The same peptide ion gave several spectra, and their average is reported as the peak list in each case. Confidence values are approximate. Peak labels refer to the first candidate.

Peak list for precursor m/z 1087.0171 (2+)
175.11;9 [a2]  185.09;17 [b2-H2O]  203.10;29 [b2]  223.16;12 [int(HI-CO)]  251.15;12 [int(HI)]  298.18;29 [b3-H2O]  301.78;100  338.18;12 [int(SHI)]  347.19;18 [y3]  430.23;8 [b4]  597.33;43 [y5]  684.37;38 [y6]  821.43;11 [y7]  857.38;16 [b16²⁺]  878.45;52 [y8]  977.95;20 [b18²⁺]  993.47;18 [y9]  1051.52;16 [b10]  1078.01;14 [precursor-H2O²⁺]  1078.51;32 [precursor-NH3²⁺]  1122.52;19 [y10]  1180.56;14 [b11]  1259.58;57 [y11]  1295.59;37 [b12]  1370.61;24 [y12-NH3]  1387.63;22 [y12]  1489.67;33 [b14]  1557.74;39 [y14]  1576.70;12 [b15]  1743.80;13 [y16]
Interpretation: TTLNGEGLQHEDGHSHIQSL
Posterior probability: 0.99
Mods: none
Elemental formula: C90H141N29O34
Matched intensity: 87%
Cleavages seen: 14 of 19
Protein: Pyruvate dehydrogenase E1 component (aceE, P0AFG8)
Protein positions: 632-651
Species: Escherichia coli

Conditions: Species sampled: Escherichia coli. The spectra were recorded with HCD fragmentation.